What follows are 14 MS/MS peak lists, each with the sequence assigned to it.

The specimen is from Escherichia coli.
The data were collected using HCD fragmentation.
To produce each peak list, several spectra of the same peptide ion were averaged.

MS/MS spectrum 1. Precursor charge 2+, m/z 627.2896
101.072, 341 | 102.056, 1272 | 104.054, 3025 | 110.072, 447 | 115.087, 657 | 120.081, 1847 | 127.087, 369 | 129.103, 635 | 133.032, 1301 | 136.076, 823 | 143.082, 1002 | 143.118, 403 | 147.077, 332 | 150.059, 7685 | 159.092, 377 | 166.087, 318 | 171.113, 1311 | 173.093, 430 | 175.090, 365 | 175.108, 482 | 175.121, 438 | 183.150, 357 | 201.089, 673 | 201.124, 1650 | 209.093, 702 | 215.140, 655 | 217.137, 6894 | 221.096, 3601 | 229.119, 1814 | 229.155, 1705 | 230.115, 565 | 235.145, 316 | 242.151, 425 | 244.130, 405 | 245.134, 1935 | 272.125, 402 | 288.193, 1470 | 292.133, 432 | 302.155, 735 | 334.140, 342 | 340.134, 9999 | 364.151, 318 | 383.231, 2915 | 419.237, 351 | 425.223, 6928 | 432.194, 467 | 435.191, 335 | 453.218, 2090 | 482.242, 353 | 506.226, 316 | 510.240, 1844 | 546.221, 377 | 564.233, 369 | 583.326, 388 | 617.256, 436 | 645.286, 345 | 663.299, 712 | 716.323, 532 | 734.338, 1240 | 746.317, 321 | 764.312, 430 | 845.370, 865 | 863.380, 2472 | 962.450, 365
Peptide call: VETDFAAEVAAM
Reliability: near certain, 99%
Modified residues: none
Order not fixed by the main ion series: V1-E2, T3-A6
Annotated peaks: Imm-E 102.056, Imm-M 104.054, Imm-F 120.081, y1 150.059, a2 201.124, y2 221.096, b2 229.119, internal VAA 242.151, internal AAE 272.125, y3 292.133, internal DFA 334.140, internal TDF 364.151, internal TDFA 435.191, b6-18 645.286, b6 663.299, b7-18 716.323, b7 734.338, b8-18 845.370, b8 863.380, b9 962.450

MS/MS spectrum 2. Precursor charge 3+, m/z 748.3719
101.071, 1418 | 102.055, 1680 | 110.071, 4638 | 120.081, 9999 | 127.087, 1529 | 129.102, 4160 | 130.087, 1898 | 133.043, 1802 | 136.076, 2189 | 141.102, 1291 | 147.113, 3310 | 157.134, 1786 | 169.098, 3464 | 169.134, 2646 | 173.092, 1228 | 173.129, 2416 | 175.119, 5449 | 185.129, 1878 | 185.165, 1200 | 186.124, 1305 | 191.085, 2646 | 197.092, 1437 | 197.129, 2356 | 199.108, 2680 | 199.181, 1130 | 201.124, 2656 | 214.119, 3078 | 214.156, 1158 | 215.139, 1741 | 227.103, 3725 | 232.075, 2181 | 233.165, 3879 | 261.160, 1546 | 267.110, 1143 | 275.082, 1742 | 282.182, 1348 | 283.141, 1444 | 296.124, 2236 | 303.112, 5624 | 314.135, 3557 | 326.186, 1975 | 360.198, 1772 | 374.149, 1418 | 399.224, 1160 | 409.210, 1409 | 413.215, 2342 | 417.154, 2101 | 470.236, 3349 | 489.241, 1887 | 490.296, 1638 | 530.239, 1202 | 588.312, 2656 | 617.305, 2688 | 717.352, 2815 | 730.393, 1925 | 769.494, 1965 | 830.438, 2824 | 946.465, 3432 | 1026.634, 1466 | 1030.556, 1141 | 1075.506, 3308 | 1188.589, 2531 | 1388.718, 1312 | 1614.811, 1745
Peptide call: VNC(+57.02)AALPESLLESELFGHEK
Reliability: near certain, 99%
Modified residues: carbamidomethylation on C3
Order not fixed by the main ion series: V1-N2, A4-L6, P7-E8, S9-L10, S13-E14, H18-E19
Annotated peaks: Imm-E 102.055, Imm-H 110.071, Imm-F 120.081, y1-18 129.102, y1-17 130.087, Imm-C(cam) 133.043, y1 147.113, a2 186.124, b2-17 197.092, b2 214.119, internal ALP 282.182, internal PES-18 296.124, internal C(+57.02)AA 303.112, internal PES 314.135, b3 374.149, y3 413.215, internal NC(+57.02)AA 417.154, y4 470.236, y5 617.305, y6 730.393, y8 946.465, y9 1075.506, y10 1188.589, y12 1388.718, y14 1614.811

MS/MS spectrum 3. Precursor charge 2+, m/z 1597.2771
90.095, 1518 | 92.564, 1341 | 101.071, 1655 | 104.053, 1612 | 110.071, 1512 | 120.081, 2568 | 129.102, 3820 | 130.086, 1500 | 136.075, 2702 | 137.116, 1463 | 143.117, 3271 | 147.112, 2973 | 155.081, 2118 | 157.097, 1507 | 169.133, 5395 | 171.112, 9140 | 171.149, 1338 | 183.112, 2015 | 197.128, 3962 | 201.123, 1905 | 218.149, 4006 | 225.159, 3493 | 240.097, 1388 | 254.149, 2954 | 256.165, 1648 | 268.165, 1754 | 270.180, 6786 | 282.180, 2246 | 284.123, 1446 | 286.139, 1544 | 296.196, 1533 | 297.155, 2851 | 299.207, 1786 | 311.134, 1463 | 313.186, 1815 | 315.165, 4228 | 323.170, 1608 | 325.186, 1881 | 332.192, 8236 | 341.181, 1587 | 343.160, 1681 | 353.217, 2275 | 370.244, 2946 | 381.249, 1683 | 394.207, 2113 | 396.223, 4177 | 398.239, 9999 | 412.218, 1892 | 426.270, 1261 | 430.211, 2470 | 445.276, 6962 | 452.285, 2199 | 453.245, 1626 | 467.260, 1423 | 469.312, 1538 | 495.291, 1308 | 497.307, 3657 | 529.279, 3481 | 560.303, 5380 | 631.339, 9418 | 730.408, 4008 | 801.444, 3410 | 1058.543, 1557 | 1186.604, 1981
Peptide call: VAVVGAMSGPVAQYGDQEFTGAEQAVADINAK
Reliability: very likely, 90%
Modified residues: none
Order not fixed by the main ion series: V1-A2, V4-G5, M7-T20, G21-A22, E23-Q24
Annotated peaks: Imm-Q 101.071, Imm-M 104.053, Imm-F 120.081, y1-18 129.102, y1-17 130.086, Imm-Y 136.075, a2 143.117, y1 147.112, internal GP 155.081, internal VG 157.097, internal PV-28 169.133, b2 171.112, internal PV 197.128, y2-17 201.123, y2 218.149, internal GPV 254.149, internal VVG 256.165, internal PVA 268.165, b3 270.180, internal VAD 286.139, y3-17 315.165, internal GPVA 325.186, y3 332.192, internal SGPV 341.181, internal DIN 343.160, internal PVAQ 396.223, b5 426.270, y4 445.276, a6 469.312, b6 497.307, y5 560.303, y6 631.339, y7 730.408, y8 801.444, y10 1058.543, y12 1186.604

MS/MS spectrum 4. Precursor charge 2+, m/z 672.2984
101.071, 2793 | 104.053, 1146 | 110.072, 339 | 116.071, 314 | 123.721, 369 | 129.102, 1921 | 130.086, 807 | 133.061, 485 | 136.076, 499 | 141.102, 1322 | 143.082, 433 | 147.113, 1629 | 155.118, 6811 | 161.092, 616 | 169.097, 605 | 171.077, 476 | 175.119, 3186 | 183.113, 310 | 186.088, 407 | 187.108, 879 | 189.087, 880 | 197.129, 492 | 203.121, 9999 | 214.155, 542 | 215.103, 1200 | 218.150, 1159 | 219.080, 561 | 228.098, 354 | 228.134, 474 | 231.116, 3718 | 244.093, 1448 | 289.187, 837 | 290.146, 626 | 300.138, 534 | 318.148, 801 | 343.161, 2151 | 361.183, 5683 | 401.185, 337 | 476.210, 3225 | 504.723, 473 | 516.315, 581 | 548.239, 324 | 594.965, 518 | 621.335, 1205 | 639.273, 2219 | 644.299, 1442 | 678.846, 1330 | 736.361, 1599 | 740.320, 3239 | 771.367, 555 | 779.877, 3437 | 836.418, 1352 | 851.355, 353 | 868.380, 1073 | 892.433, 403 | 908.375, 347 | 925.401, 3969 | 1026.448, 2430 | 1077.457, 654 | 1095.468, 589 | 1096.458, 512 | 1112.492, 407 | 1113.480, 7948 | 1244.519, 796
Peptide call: VMSTGQTYN(+0.98)ADR
Reliability: near certain, 99%
Modified residues: deamidation on N9
Order not fixed by the main ion series: G5-Q6
Annotated peaks: Imm-Q 101.071, Imm-M 104.053, Imm-Y 136.076, internal ST-28 161.092, internal ST-18 171.077, y1 175.119, internal GQ 186.088, internal ST 189.087, a2 203.121, internal MS 219.080, b2 231.116, y2 290.146, b3-18 300.138, b3 318.148, y3 361.183, b4-18 401.185, y9-18^2 504.723, y10-18^2 548.239, y5 639.273, y6 740.320, b8-17 851.355, b8 868.380, y8-17 908.375, y8 925.401, y9 1026.448, y10-18 1095.468, y10-17 1096.458, y10 1113.480, y11 1244.519

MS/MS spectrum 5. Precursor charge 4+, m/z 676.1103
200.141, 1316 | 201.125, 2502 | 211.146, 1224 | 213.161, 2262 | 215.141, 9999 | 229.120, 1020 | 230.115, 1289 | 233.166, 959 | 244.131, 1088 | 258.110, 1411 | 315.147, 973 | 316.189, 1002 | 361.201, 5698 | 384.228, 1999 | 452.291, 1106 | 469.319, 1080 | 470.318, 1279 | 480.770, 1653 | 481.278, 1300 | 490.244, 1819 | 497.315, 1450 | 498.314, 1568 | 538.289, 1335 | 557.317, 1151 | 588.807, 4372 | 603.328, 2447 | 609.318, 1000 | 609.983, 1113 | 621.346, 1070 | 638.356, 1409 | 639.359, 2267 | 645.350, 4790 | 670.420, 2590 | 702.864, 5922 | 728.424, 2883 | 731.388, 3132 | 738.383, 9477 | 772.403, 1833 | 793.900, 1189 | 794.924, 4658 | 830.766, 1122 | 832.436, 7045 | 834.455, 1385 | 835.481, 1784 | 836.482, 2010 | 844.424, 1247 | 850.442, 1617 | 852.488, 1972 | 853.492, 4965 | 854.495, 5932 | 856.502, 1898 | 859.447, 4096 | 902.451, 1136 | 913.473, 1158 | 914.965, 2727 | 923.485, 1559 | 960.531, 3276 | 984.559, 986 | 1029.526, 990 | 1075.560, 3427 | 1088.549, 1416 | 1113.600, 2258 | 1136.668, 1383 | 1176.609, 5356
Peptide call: VIKESLWQELADITDKTQLEWR
Reliability: near certain, 99%
Modified residues: none
Order not fixed by the main ion series: V1-I2, K3-L6, W21-R22
Annotated peaks: internal SL 201.125, b2 213.161, internal IT 215.141, internal DI 229.120, internal TQ 230.115, internal DK 244.131, internal QE 258.110, internal WQ 315.147, y2 361.201, b4-18 452.291, y7^2 480.770, y7^2 M+1 481.278, y3 490.244, y9^2 588.807, y4 603.328, y10^2 645.350, b6 670.420, y11^2 702.864, y5 731.388, y12^2 738.383, y13^2 794.924, y6 832.436, y14-18^2 850.442, b7 856.502, y14^2 859.447, y15-17^2 914.965, y15^2 923.485, y7 960.531, b8 984.559, y8 1075.560, b9 1113.600, y9 1176.609

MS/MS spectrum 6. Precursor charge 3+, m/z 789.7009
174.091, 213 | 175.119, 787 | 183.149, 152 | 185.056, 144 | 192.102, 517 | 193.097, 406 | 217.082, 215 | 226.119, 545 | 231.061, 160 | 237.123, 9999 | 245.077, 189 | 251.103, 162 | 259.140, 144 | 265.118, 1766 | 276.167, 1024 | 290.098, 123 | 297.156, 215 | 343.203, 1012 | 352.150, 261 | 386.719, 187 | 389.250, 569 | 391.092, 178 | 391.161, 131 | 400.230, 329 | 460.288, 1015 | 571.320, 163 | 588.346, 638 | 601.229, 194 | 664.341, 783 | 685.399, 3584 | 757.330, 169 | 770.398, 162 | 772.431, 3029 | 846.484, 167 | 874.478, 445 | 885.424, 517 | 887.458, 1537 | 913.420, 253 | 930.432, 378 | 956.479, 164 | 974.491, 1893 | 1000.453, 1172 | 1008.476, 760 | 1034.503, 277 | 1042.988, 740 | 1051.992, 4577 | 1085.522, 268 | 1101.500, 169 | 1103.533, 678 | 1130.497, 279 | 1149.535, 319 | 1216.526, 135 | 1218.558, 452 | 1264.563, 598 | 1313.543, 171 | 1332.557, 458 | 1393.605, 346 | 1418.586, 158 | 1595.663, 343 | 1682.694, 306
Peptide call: TYSGVRPLC(+57.02)DDESDSPQAITR
Reliability: near certain, 99%
Modified residues: carbamidomethylation on C9
Order not fixed by the main ion series: T1-Y2, G4-V5, P7-L8
Annotated peaks: y1 175.119, internal ES 217.082, internal PQ 226.119, internal DD 231.061, a2 237.123, internal DE 245.077, internal YS 251.103, y2-17 259.140, b2 265.118, y2 276.167, internal SDS 290.098, internal PQA 297.156, y6^2 343.203, b3 352.150, y7^2 386.719, y3 389.250, internal C(+57.02)DD 391.092, b4-18 391.161, internal SGVR 400.230, y4 460.288, y5-17 571.320, y5 588.346, internal PLC(+57.02)DD 601.229, b6 664.341, y6 685.399, y7 772.431, a8 846.484, b8 874.478, y8 887.458, y16^2 930.432, y9-18 956.479, y9 974.491, y18^2 1008.476, b9 1034.503, y19-18^2 1042.988, y19^2 1051.992, y10-18 1085.522, y10 1103.533, b10 1149.535, y11 1218.558, b11 1264.563, b12 1393.605, b14 1595.663, b15 1682.694

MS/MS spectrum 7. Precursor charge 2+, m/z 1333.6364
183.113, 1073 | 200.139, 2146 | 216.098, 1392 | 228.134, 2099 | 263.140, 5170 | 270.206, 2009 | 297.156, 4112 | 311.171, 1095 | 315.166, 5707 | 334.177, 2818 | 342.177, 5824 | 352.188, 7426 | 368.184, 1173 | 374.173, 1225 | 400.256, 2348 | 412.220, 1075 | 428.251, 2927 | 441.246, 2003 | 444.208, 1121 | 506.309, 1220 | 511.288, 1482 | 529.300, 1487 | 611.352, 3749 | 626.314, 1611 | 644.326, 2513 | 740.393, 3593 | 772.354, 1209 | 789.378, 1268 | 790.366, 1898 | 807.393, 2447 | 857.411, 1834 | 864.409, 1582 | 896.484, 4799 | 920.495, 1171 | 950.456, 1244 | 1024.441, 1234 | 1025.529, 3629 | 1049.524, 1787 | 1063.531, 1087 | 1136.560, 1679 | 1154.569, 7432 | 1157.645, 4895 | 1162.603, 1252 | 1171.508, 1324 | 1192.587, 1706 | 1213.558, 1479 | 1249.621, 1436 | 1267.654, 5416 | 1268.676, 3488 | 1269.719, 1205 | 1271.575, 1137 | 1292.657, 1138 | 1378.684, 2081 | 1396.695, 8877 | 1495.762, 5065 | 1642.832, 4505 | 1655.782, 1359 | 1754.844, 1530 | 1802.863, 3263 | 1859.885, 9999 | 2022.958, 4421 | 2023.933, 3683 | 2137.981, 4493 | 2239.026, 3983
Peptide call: VTNLTDYGC(+57.02)FVEIEEGVEGLVHVS
Reliability: near certain, 99%
Modified residues: carbamidomethylation on C9
Order not fixed by the main ion series: V1-N3, G16-V17, G19-L20, H22-S24
Annotated peaks: b2-18 183.113, internal NL-28 200.139, internal TN 216.098, internal NL 228.134, b3-18 297.156, b3 315.166, y3 342.177, a4 400.256, b4 428.251, y4 441.246, internal NLTD 444.208, b5-18 511.288, b5 529.300, y6 611.352, b6-18 626.314, b6 644.326, y7 740.393, b7-18 789.378, b7-17 790.366, b7 807.393, b8 864.409, y9 896.484, b9 1024.441, y10 1025.529, y11-18 1136.560, y11 1154.569, b10 1171.508, y12 1267.654, y12 M+1 1268.676, y13-18 1378.684, y13 1396.695, y14 1495.762, y15 1642.832, y16 1802.863, y17 1859.885, y18 2022.958, y18 M+1 2023.933, y19 2137.981, y20 2239.026

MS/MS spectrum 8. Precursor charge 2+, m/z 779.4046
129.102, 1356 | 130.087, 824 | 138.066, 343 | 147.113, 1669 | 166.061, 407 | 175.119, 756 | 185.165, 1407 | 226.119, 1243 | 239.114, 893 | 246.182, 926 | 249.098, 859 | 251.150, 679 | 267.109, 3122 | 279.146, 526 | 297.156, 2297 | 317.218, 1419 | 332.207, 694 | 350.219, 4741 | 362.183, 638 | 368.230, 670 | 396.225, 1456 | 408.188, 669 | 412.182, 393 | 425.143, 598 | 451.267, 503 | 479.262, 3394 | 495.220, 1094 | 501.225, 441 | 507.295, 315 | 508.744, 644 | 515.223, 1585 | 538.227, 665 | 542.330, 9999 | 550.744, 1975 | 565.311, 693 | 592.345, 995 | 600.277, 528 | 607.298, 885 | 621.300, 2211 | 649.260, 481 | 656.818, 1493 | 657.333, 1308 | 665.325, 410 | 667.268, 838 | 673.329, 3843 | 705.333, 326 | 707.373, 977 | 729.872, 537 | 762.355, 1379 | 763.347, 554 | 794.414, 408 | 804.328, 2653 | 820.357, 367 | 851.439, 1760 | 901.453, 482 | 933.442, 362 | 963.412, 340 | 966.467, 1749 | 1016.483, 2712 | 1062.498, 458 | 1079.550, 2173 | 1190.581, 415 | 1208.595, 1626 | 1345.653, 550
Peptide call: VIHEIDGHDPQAVK
Reliability: near certain, 99%
Modified residues: none
Order not fixed by the main ion series: P10-Q11
Annotated peaks: y1-18 129.102, y1-17 130.087, y1 147.113, a2 185.165, internal PQ 226.119, internal HE-28 239.114, y2 246.182, internal HE-18 249.098, internal IH 251.150, internal HE 267.109, internal PQA 297.156, y3 317.218, b3-18 332.207, b3 350.219, internal PQAV 396.225, internal DPQA 412.182, internal DGHD 425.143, a4 451.267, b4 479.262, internal HEID 495.220, b9^2 508.744, y5 542.330, b5 592.345, b11^2 621.300, b12^2 656.818, y12^2 673.329, b6 707.373, y13^2 729.872, y7 794.414, y8 851.439, b8 901.453, y9 966.467, b9 1016.483, y10 1079.550, y11-18 1190.581, y11 1208.595, y12 1345.653

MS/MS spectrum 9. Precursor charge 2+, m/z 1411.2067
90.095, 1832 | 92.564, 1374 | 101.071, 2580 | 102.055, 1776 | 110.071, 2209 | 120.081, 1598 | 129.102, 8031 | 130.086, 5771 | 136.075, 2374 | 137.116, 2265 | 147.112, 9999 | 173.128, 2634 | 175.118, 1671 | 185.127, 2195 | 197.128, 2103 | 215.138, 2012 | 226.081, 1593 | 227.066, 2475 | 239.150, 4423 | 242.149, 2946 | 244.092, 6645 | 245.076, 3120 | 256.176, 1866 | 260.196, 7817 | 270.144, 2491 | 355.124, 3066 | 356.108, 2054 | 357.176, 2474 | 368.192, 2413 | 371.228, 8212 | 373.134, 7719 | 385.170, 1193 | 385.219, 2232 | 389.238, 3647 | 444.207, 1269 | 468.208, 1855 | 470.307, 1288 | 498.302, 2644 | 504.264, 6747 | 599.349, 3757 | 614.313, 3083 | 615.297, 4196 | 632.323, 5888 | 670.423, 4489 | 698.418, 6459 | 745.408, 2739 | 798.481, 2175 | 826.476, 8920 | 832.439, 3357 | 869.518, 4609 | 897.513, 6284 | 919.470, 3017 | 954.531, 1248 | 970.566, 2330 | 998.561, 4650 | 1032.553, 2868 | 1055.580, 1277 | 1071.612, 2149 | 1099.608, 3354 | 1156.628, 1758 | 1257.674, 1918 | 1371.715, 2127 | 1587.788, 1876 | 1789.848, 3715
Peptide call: VRELTVQATTGTNSESDLSSIQDEIK
Reliability: near certain, 99%
Modified residues: none
Order not fixed by the main ion series: V1-R2, S14-E15, S16-D17
Annotated peaks: Imm-Q 101.071, Imm-E 102.055, y1-18 129.102, y1-17 130.086, y1 147.112, internal LT-18 197.128, internal LT 215.138, internal DE-18 227.066, b2-17 239.150, internal IQ 242.149, internal QD 244.092, internal DE 245.076, b2 256.176, y2 260.196, internal QDE-18 355.124, internal IQD 357.176, b3-17 368.192, y3-18 371.228, internal QDE 373.134, b3 385.219, y3 389.238, internal SIQD 444.207, a4 470.307, b4 498.302, y4 504.264, b5 599.349, y5-18 614.313, y5-17 615.297, y5 632.323, a6 670.423, b6 698.418, y6 745.408, a7 798.481, b7 826.476, y7 832.439, a8 869.518, b8 897.513, y8 919.470, a9 970.566, b9 998.561, y9 1032.553, a10 1071.612, b10 1099.608, b11 1156.628, b12 1257.674, b13 1371.715, b15 1587.788, b17 1789.848

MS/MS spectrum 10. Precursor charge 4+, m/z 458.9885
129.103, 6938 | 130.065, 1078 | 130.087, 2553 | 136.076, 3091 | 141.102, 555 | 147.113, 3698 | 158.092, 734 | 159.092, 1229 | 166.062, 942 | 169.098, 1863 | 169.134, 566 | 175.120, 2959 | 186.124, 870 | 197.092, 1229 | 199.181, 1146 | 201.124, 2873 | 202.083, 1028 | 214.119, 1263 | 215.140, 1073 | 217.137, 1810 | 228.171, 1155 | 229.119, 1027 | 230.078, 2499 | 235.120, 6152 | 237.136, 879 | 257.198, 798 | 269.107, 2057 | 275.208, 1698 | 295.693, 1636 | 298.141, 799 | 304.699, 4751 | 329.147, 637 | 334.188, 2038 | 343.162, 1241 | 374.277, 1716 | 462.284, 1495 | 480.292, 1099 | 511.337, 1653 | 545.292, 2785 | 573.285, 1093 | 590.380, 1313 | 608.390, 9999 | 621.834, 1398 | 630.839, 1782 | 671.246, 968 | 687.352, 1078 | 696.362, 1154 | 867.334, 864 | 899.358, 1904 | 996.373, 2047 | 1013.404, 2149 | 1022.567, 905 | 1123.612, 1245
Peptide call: VNDIMHTGDEIPHVKK
Reliability: near certain, 99%
Modified residues: none
Order not fixed by the main ion series: V1-N2, G8-I11
Annotated peaks: y1-18 129.103, y1-17 130.087, y1 147.113, a2 186.124, b2-17 197.092, b2 214.119, y2-18 257.198, y2 275.208, y5^2 304.699, b3 329.147, internal PHV 334.188, internal NDI 343.162, y3 374.277, internal PHVK 462.284, y4 511.337, y5 608.390, y11-18^2 621.834, y11^2 630.839, y12-18^2 687.352, y12^2 696.362, y9 1022.567, y10 1123.612

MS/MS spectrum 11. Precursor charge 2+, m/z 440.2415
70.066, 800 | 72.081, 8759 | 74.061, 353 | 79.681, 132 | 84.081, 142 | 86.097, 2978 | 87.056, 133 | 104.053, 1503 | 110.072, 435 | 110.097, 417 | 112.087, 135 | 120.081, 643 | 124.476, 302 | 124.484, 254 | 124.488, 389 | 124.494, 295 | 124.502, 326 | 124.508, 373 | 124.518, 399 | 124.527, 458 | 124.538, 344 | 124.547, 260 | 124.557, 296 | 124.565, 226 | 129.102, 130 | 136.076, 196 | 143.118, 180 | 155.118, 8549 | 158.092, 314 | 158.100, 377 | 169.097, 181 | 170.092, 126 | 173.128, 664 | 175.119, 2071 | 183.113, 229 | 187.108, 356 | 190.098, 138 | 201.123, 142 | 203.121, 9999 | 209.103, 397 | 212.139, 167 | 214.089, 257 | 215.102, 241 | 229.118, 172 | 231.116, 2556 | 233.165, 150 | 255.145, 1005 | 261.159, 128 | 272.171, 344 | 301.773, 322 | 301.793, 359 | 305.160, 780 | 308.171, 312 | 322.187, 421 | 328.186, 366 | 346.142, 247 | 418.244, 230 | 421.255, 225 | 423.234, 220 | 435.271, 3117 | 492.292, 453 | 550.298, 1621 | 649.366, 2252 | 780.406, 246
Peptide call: VMVDLFR
Reliability: near certain, 99%
Modified residues: none
Order not fixed by the main ion series: none
Annotated peaks: Imm-V 72.081, Imm-L/I 86.097, Imm-M 104.053, Imm-R-17 112.087, Imm-F 120.081, y1-17 158.092, y1 175.119, internal VD-28 187.108, internal DL-28 201.123, a2 203.121, internal VD 215.102, internal DL 229.118, b2 231.116, internal LF-28 233.165, internal LF 261.159, y2-17 305.160, y2 322.187, internal VDL 328.186, internal MVD 346.142, y3-17 418.244, y3 435.271, y4 550.298, y5 649.366, y6 780.406

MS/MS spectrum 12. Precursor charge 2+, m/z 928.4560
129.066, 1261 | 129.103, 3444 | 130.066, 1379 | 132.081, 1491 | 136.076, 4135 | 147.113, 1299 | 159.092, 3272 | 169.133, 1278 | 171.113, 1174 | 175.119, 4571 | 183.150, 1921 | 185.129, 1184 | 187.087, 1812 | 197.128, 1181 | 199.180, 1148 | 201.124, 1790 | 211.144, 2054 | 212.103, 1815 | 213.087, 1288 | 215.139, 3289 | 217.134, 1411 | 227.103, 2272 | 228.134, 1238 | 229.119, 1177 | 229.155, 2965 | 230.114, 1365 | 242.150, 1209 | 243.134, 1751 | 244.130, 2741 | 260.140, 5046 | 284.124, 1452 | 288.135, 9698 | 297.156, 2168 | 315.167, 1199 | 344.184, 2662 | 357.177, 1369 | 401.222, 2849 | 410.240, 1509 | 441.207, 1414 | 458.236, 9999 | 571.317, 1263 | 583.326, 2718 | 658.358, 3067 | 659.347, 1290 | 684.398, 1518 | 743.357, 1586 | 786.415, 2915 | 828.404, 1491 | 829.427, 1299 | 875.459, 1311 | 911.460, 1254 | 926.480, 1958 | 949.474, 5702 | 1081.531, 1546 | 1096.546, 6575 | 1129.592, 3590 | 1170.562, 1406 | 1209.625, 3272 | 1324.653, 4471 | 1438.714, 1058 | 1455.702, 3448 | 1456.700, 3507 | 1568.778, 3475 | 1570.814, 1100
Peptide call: TWLMDLFYQSLPGER
Reliability: near certain, 99%
Modified residues: none
Order not fixed by the main ion series: T1-W2, P12-E14
Annotated peaks: Imm-Y 136.076, Imm-W 159.092, y1 175.119, internal LP-28 183.150, internal SL 201.124, internal LP 211.144, internal DL 229.119, a2 260.140, internal PGE 284.124, b2 288.135, b3 401.222, y4-17 441.207, y4 458.236, y5 571.317, y6 658.358, y7 786.415, y8 949.474, y9 1096.546, y10 1209.625, y11 1324.653, y12 1455.702, y12 M+1 1456.700, y13 1568.778

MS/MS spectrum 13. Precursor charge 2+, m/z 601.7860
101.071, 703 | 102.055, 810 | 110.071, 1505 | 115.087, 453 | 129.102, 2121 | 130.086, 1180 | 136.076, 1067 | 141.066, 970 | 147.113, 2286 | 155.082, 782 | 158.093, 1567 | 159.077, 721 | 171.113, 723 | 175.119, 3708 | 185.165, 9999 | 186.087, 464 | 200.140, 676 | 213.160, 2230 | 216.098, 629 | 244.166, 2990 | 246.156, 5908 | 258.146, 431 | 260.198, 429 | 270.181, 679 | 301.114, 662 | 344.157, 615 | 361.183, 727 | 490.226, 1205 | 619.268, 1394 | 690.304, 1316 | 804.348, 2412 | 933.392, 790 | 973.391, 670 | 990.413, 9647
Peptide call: VIGENAEEDAR
Reliability: near certain, 99%
Modified residues: none
Order not fixed by the main ion series: V1-I2
Annotated peaks: Imm-E 102.055, y1-17 158.093, internal IG 171.113, y1 175.119, a2 185.165, internal NA 186.087, b2 213.160, y2 246.156, b3 270.181, internal GEN 301.114, y3-17 344.157, y3 361.183, y4 490.226, y5 619.268, y6 690.304, y7 804.348, y8 933.392, y9-17 973.391, y9 990.413

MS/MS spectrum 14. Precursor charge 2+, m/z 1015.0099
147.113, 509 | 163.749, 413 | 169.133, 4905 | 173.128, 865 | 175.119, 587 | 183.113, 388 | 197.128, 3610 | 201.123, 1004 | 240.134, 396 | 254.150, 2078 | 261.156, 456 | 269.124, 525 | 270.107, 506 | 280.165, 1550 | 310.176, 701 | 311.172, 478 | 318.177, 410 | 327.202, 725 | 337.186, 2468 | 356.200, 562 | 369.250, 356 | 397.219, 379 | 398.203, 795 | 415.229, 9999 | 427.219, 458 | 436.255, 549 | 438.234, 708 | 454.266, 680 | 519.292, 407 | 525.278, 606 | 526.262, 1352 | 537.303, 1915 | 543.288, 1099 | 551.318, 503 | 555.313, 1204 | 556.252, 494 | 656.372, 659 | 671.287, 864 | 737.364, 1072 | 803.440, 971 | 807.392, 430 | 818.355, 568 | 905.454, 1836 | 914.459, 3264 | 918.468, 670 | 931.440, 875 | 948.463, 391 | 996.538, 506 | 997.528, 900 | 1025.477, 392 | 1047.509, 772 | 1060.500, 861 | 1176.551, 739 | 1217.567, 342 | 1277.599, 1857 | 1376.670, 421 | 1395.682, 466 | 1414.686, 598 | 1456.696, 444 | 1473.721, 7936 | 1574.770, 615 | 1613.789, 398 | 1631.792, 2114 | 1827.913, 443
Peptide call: VTPVGTPVTEEDFLQ(+0.98)PGNK
Reliability: very likely, 90%
Modified residues: deamidation on Q15
Order not fixed by the main ion series: V1-T2, P3-G5, P7-Q15
Annotated peaks: y1 147.113, a2 173.128, b2-18 183.113, b2 201.123, internal PVG 254.150, y2 261.156, internal PGN 269.124, b3-18 280.165, y3 318.177, y4-18 397.219, y4-17 398.203, y4 415.229, internal PVTE 427.219, b5-18 436.255, b5 454.266, b6-18 537.303, internal PVGTPV 551.318, b6 555.313, internal PVTEED 671.287, y13-18 1456.696